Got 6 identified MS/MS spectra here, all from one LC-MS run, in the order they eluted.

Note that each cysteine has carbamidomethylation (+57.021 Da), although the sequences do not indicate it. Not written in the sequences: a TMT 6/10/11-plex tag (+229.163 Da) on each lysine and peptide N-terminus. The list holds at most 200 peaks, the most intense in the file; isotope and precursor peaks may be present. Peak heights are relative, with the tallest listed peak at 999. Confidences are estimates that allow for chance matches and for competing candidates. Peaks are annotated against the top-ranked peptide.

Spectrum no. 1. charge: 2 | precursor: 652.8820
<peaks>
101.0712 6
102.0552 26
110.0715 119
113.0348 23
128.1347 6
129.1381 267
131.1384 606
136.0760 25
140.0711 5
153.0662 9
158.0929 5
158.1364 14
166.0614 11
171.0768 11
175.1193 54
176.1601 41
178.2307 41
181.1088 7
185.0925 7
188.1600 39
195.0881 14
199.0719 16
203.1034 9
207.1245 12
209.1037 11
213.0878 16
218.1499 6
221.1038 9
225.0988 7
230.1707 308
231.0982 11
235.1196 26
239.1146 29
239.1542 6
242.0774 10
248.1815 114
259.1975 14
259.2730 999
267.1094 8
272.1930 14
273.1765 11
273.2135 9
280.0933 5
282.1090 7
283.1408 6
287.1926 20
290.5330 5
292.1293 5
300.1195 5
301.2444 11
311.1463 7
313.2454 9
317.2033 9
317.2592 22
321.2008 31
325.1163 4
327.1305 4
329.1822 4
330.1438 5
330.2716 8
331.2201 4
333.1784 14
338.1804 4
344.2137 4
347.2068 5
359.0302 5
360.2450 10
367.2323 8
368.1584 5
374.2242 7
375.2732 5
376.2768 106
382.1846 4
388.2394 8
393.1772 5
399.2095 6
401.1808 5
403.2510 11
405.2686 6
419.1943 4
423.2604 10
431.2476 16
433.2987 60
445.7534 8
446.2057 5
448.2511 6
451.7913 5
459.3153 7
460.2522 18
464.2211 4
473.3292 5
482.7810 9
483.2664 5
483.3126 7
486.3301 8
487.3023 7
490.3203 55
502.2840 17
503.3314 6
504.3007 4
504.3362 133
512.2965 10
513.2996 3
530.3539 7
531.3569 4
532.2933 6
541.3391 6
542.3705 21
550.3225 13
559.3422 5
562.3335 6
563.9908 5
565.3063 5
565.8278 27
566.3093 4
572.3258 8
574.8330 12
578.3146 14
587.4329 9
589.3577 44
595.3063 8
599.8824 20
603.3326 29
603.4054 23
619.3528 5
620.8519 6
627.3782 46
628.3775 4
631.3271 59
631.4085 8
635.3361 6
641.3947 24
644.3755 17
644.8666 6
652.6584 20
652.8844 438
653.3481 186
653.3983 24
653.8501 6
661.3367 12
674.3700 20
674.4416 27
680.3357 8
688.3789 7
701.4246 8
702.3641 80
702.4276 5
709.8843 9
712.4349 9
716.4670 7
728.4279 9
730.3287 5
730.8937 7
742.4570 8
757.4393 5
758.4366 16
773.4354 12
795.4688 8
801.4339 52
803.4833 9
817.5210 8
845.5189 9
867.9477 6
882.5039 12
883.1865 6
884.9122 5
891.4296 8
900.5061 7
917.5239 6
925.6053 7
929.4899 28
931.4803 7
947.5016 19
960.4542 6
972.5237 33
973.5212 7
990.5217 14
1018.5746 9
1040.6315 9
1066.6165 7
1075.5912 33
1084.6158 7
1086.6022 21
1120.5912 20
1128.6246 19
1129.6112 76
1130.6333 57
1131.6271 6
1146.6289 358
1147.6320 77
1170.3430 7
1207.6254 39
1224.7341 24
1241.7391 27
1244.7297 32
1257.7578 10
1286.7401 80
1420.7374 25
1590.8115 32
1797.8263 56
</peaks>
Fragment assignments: 376.28 = y1; 504.34 = y2; 603.41 = y3; 674.44 = y4; 803.48 = y5; 917.52 = y6; 1018.57 = y7; 287.19 = b1; 388.24 = b2; 502.28 = b3; 631.33 = b4; 702.36 = b5; 801.43 = b6; 929.49 = b7; 900.51 = y6-NH3; 259.20 = a1; 360.25 = a2; 603.33 = a4; 674.37 = a5; 773.44 = a6; 644.38 = precursor-NH3²⁺; 652.88 = precursor²⁺; 101.07 = immonium Q; 102.06 = immonium E; 230.17 = whole tag; 128.13 = tag reporter; 129.14 = tag reporter; 131.14 = tag reporter
Call: GTNEAVQK - 90%
Modified residues: only the fixed ones | Formula: C50[13C]8H99N13[15N]2O18 | Theoretical neutral mass: 1303.7502 Da | Share of listed intensity explained: 36% | Residues whose order the peaks leave open: none

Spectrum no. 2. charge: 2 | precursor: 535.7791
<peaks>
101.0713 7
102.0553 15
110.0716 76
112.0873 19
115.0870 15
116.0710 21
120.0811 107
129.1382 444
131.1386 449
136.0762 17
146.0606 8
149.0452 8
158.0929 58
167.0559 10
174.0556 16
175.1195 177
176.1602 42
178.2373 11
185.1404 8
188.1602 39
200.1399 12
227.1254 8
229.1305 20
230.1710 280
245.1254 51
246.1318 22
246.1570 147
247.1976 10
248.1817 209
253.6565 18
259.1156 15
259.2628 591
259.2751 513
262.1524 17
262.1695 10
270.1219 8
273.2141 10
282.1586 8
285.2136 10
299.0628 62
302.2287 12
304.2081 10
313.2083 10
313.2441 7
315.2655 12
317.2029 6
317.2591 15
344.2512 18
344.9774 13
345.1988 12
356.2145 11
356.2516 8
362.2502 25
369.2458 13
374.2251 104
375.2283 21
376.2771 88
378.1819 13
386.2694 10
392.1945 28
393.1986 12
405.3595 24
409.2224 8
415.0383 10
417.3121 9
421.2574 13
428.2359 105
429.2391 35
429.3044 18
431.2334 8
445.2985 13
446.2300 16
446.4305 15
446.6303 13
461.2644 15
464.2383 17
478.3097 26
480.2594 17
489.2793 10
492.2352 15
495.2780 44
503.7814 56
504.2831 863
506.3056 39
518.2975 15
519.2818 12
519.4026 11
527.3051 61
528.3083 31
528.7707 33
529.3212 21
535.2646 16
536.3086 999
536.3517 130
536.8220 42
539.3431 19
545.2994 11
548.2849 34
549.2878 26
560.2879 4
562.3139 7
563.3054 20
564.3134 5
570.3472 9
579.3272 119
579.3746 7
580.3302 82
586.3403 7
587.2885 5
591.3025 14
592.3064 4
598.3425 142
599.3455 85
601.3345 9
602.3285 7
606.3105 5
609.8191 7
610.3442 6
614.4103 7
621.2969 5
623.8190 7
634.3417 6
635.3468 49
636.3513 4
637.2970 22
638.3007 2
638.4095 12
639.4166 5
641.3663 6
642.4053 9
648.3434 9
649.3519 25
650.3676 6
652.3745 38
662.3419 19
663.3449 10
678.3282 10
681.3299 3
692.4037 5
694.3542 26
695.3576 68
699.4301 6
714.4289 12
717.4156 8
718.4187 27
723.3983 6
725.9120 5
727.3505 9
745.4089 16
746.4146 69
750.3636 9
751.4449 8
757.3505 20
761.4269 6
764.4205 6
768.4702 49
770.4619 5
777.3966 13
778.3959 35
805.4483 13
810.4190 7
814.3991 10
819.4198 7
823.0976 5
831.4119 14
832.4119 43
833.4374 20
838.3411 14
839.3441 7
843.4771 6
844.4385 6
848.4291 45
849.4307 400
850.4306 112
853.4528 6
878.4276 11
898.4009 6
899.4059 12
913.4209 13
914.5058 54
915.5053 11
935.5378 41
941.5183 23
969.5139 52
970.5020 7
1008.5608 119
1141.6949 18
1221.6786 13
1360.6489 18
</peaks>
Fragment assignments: 175.12 = y1; 262.15 = y2; 409.22 = y3; 480.26 = y4; 579.33 = y5; 694.35 = y6; 492.24 = b2; 591.30 = b3; 662.34 = b4; 158.09 = y1-NH3; 245.13 = y2-NH3; 392.19 = y3-NH3; 428.24 = b2-CH4SO; 527.31 = b3-CH4SO; 598.34 = b4-CH4SO; 745.41 = b5-CH4SO; 878.43 = b6-H2O; 464.24 = a2; 563.31 = a3; 634.34 = a4; 503.78 = precursor-CH4SO²⁺; 112.09 = immonium R-NH3; 120.08 = immonium F; 230.17 = whole tag; 129.14 = tag reporter; 131.14 = tag reporter; 393.20 = y3-NH3 isotope; 429.24 = b2-CH4SO isotope; 528.31 = b3-CH4SO isotope; 564.31 = a3 isotope; 580.33 = y5 isotope; 592.31 = b3 isotope; 599.35 = b4-CH4SO isotope; 663.34 = b4 isotope
Call: M(ox)DVAFSR - 90%
Modified residues: oxidation on M1 | Formula: C43[13C]4H76N11[15N]O14S | Theoretical neutral mass: 1069.5429 Da | Share of listed intensity explained: 28% | Residues whose order the peaks leave open: none

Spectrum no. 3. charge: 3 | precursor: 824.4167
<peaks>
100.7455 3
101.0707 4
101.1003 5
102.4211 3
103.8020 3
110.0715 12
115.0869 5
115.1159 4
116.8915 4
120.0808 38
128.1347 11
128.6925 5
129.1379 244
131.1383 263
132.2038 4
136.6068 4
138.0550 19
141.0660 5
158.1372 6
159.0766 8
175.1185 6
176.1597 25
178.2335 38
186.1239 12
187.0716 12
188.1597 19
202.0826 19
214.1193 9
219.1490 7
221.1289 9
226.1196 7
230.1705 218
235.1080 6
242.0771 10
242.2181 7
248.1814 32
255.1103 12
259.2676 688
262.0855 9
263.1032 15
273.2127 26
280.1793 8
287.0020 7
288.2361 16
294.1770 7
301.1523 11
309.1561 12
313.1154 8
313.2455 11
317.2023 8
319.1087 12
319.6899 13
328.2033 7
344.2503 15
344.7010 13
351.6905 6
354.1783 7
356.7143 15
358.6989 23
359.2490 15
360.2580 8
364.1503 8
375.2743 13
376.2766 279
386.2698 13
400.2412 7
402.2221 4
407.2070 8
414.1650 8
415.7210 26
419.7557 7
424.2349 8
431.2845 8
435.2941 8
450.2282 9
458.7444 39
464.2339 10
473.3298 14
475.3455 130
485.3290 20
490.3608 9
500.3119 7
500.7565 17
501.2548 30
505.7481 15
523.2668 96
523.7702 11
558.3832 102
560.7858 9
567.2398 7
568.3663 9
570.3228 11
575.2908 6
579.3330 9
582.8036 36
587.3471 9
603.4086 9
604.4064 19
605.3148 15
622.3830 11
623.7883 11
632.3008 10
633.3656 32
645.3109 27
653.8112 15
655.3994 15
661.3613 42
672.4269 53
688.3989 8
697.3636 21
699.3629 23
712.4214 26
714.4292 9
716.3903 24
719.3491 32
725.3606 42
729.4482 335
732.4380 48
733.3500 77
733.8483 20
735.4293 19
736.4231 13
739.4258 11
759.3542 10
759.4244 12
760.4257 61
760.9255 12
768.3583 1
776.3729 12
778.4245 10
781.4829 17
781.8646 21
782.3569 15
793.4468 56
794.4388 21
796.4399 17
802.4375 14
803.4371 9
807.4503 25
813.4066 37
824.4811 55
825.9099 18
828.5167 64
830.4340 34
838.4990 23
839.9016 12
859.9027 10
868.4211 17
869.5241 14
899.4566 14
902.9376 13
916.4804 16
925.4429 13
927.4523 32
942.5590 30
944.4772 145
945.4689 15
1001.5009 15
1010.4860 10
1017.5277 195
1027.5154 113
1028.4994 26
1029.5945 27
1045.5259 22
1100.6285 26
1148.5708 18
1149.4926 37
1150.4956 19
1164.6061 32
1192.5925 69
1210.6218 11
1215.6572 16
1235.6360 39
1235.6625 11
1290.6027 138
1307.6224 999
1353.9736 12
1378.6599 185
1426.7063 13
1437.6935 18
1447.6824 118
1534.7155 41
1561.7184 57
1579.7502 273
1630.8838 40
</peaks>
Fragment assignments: 376.28 = y1; 475.35 = y2; 622.38 = y3; 736.42 = y4; 793.45 = y5; 386.27 = b1; 500.31 = b2; 587.35 = b3; 294.18 = b3²⁺; 716.39 = b4; 358.70 = b4²⁺; 830.43 = b5; 415.72 = b5²⁺; 944.48 = b6; 1045.53 = b7; 523.27 = b7²⁺; 1192.59 = b8; 1307.62 = b9; 1378.66 = b10; 733.35 = b11²⁺; 839.90 = b13²⁺; 868.42 = b14²⁺; 925.44 = b15²⁺; 359.25 = y1-NH3; 558.38 = y3-CH4SO; 672.43 = y4-CH4SO; 729.45 = y5-CH4SO; 828.52 = y6-CH4SO; 942.56 = y7-CH4SO; 1029.59 = y8-CH4SO; 1100.63 = y9-CH4SO; 1215.66 = y10-CH4SO; 570.32 = b3-NH3; 699.36 = b4-NH3; 813.41 = b5-NH3; 407.21 = b5-NH3²⁺; 927.45 = b6-NH3; 464.23 = b6-NH3²⁺; 1027.52 = b7-H2O; 1028.50 = b7-NH3; 1290.60 = b9-NH3; 645.31 = b9-H2O²⁺; 1447.68 = b11-H2O; 1561.72 = b12-H2O; 781.86 = b12-NH3²⁺; 859.90 = b14-NH3²⁺; 688.40 = a4; 802.44 = a5; 916.48 = a6; 1017.53 = a7; 1164.61 = a8; 141.07 = internal-AS-H2O; 159.08 = internal-AS; 186.12 = internal-NV-CO; 187.07 = internal-DA; 202.08 = internal-NS; 214.12 = internal-NV; 235.11 = internal-FD-CO; 262.09 = internal-NM(ox); 263.10 = internal-FD; 301.15 = internal-SNV; 319.11 = internal-GNM(ox); 364.15 = internal-TFD; 120.08 = immonium F; 230.17 = whole tag; 128.13 = tag reporter; 129.14 = tag reporter; 131.14 = tag reporter; 523.77 = b7²⁺ isotope; 733.85 = b11²⁺ isotope; 803.44 = a5 isotope
Call: RNSENNTFDASNVGNM(ox)VK - 99%
Modified residues: oxidation on M16 | Formula: C96[13C]8H169N29[15N]2O36S | Theoretical neutral mass: 2470.2276 Da | Share of listed intensity explained: 64% | Residues whose order the peaks leave open: N12-V13

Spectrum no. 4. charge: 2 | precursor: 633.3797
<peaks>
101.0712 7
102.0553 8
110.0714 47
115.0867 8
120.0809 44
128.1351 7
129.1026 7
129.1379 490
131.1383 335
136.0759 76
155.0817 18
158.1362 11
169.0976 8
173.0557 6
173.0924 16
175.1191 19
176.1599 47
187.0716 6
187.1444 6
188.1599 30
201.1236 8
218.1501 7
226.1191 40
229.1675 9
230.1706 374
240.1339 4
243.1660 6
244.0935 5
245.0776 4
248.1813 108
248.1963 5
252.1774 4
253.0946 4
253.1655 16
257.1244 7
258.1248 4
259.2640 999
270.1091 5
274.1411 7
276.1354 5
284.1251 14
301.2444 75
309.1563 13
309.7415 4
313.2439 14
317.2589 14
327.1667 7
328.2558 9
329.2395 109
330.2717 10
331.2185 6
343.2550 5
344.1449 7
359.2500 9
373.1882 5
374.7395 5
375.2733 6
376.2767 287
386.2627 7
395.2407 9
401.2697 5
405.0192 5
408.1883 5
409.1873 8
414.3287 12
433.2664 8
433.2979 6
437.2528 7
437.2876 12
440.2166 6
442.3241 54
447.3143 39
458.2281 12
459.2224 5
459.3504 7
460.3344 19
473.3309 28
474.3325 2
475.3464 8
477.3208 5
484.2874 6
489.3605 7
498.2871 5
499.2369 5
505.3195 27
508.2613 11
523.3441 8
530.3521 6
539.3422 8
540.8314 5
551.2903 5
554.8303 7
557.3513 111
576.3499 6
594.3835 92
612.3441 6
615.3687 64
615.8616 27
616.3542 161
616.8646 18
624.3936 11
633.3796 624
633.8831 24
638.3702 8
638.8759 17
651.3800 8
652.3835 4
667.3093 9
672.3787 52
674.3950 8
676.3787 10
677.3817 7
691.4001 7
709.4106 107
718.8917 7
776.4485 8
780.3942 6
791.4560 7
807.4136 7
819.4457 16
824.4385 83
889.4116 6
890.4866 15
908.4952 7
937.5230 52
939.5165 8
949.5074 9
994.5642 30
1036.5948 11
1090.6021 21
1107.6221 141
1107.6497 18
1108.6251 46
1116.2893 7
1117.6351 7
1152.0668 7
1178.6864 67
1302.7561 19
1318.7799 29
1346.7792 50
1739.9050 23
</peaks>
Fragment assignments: 376.28 = y1; 638.37 = y3; 709.41 = y4; 824.44 = y5; 937.52 = y6; 329.24 = b1; 442.32 = b2; 557.35 = b3; 890.49 = b6; 359.25 = y1-NH3; 691.40 = y4-H2O; 807.41 = y5-NH3; 539.34 = b3-H2O; 301.24 = a1; 414.33 = a2; 633.38 = precursor²⁺; 120.08 = immonium F; 230.17 = whole tag; 128.14 = tag reporter; 129.14 = tag reporter; 131.14 = tag reporter; 633.88 = precursor²⁺ isotope
Call: VLDAFDK - 90%
Modified residues: only the fixed ones | Formula: C53[13C]8H98N10[15N]2O16 | Theoretical neutral mass: 1264.7433 Da | Share of listed intensity explained: 48% | Residues whose order the peaks leave open: F5-D6

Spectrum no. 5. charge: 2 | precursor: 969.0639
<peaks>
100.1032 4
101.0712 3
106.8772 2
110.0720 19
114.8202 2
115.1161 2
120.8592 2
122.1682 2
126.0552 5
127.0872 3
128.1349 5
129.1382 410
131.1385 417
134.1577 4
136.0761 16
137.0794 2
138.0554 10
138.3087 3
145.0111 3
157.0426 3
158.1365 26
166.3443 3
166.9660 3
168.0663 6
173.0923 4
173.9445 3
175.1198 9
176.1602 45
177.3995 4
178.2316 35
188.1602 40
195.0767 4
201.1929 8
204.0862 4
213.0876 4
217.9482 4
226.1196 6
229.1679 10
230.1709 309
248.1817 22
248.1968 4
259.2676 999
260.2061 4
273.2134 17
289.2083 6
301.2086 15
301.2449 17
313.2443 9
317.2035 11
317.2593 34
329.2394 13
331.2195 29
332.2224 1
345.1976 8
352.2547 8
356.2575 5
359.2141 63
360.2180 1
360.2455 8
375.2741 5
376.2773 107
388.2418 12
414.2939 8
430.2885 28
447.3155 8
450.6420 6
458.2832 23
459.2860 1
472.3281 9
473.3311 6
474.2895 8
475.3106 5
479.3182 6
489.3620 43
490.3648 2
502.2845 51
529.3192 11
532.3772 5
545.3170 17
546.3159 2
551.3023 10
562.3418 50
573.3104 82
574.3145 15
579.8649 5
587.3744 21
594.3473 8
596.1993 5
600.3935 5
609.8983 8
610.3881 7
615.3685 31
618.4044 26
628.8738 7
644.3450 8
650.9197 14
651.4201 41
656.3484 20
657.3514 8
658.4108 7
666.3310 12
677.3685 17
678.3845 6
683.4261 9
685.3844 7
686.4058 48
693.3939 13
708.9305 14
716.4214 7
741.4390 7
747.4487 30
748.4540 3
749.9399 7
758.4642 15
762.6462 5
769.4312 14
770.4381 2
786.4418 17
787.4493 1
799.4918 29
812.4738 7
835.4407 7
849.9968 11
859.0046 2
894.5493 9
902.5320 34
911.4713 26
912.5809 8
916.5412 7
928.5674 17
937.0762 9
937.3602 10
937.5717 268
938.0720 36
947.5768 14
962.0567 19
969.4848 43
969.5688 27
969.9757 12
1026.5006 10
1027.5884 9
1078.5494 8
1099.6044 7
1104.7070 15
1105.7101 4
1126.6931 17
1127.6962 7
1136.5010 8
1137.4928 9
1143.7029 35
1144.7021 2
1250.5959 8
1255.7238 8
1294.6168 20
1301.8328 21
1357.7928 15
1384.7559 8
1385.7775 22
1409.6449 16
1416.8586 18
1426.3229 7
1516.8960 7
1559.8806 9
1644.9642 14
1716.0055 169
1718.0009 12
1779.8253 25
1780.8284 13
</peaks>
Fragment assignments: 376.28 = y1; 489.36 = y2; 618.40 = y3; 747.45 = y4; 1104.71 = y5; 359.21 = b1; 458.28 = b2; 573.31 = b3; 600.39 = y3-H2O; 656.35 = b4-CH4SO; 769.43 = b5-CH4SO; 1126.69 = b6-CH4SO; 331.22 = a1; 430.29 = a2; 545.32 = a3; 937.08 = precursor-CH4SO²⁺; 230.17 = whole tag; 128.13 = tag reporter; 129.14 = tag reporter; 131.14 = tag reporter; 332.22 = a1 isotope; 360.22 = b1 isotope; 459.29 = b2 isotope; 490.36 = y2 isotope; 546.32 = a3 isotope; 574.31 = b3 isotope; 657.35 = b4-CH4SO isotope; 748.45 = y4 isotope; 770.44 = b5-CH4SO isotope; 1105.71 = y5 isotope; 1127.70 = b6-CH4SO isotope
Call: EVDM(ox)LKEELK - 90%
Modified residues: oxidation on M4 | Formula: C77[13C]12H152N15[15N]3O26S | Theoretical neutral mass: 1936.1160 Da | Share of listed intensity explained: 36% | Residues whose order the peaks leave open: M4-L5

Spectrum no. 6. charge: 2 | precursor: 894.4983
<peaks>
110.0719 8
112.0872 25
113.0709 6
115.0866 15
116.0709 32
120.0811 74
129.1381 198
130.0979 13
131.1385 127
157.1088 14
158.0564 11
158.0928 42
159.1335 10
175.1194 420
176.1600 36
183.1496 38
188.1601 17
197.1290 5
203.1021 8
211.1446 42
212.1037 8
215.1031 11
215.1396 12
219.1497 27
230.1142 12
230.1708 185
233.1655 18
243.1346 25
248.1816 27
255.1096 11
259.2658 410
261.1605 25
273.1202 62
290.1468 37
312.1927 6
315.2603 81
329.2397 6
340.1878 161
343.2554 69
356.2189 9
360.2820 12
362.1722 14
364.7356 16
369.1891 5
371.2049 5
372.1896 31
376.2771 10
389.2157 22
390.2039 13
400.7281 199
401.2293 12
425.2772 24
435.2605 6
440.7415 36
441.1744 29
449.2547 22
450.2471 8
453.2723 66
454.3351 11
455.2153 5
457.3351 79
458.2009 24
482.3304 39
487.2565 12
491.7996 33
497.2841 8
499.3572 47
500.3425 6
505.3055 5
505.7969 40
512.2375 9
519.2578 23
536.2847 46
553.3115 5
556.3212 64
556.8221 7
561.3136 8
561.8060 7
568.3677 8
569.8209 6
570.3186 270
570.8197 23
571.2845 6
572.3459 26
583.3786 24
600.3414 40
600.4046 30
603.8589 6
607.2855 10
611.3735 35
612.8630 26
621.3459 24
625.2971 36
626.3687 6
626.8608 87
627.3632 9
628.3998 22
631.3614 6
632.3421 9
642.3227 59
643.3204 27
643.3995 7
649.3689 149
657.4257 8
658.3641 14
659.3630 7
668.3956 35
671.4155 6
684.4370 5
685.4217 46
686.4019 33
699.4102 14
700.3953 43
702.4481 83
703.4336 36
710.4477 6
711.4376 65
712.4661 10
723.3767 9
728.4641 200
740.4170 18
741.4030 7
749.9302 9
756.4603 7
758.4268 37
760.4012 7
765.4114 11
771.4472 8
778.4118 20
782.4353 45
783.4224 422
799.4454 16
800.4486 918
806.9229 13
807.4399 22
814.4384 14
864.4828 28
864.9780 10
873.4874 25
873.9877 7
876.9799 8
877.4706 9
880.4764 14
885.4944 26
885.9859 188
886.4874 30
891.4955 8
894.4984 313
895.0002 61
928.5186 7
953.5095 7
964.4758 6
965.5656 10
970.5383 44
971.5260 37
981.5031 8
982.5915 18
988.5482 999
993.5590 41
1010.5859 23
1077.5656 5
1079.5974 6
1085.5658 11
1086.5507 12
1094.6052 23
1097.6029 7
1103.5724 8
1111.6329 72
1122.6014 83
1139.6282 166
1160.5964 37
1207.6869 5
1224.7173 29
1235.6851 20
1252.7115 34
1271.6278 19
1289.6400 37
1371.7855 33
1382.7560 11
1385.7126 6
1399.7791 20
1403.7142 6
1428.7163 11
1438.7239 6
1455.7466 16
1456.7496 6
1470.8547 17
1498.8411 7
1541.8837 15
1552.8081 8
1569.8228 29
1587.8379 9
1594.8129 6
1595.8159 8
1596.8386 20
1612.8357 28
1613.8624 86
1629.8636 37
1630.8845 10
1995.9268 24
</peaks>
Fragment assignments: 175.12 = y1; 290.15 = y2; 389.22 = y3; 536.28 = y4; 649.37 = y5; 778.41 = y6; 891.50 = y7; 988.55 = y8; 1103.57 = y9; 1160.60 = y10; 1289.64 = y11; 723.38 = y12²⁺; 343.26 = b1; 499.36 = b2; 628.40 = b3; 685.42 = b4; 800.45 = b5; 449.25 = b6²⁺; 1010.59 = b7; 505.80 = b7²⁺; 1139.63 = b8; 570.32 = b8²⁺; 1252.71 = b9; 626.86 = b9²⁺; 1399.78 = b10; 700.40 = b10²⁺; 1498.84 = b11; 749.93 = b11²⁺; 807.44 = b12²⁺; 157.11 = y1-H2O; 158.09 = y1-NH3; 273.12 = y2-NH3; 371.20 = y3-H2O; 372.19 = y3-NH3; 519.26 = y4-NH3; 631.36 = y5-H2O; 632.34 = y5-NH3; 760.40 = y6-H2O; 873.49 = y7-H2O; 970.54 = y8-H2O; 971.53 = y8-NH3; 1085.57 = y9-H2O; 1086.55 = y9-NH3; 1271.63 = y11-H2O; 1428.72 = y12-NH3; 482.33 = b2-NH3; 611.37 = b3-NH3; 668.40 = b4-NH3; 782.44 = b5-H2O; 783.42 = b5-NH3; 880.48 = b6-NH3; 440.74 = b6-NH3²⁺; 993.56 = b7-NH3; 497.28 = b7-NH3²⁺; 1122.60 = b8-NH3; 561.31 = b8-H2O²⁺; 561.81 = b8-NH3²⁺; 1235.69 = b9-NH3; 1382.76 = b10-NH3; 1596.84 = b12-NH3; 315.26 = a1; 600.40 = a3; 657.43 = a4; 982.59 = a7; 1111.63 = a8; 1224.72 = a9; 1371.79 = a10; 1470.85 = a11; 885.49 = precursor-H2O²⁺; 885.99 = precursor-NH3²⁺; 894.50 = precursor²⁺; 183.15 = internal-PL-CO; 211.14 = internal-PL; 215.10 = internal-VD; 215.14 = internal-LE-CO; 233.17 = internal-IF-CO; 243.13 = internal-LE; 261.16 = internal-IF; 340.19 = internal-PLE; 356.22 = internal-LEI; 362.17 = internal-FVD; 390.20 = internal-EIF; 453.27 = internal-PLEI; 455.22 = internal-DPLE; 458.20 = internal-REGD; 600.34 = internal-PLEIF; 699.41 = internal-PLEIFV; 112.09 = immonium R-NH3; 120.08 = immonium F; 230.17 = whole tag; 129.14 = tag reporter; 131.14 = tag reporter; 570.82 = b8²⁺ isotope; 627.36 = b9²⁺ isotope; 886.49 = precursor-NH3²⁺ isotope; 895.00 = precursor²⁺ isotope
Call: IREGDPLEIFVDR - 99%
Modified residues: only the fixed ones | Formula: C77[13C]4H131N20[15N]O24 | Theoretical neutral mass: 1786.9780 Da | Share of listed intensity explained: 73% | Residues whose order the peaks leave open: none

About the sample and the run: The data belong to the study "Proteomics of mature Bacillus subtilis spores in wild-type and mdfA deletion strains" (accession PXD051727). Source species: Bacillus subtilis PY79. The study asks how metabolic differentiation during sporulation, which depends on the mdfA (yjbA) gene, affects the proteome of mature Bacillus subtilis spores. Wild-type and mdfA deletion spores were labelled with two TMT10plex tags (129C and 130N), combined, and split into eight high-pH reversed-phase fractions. Digested with trypsin. Mass spectrometer: Orbitrap Fusion.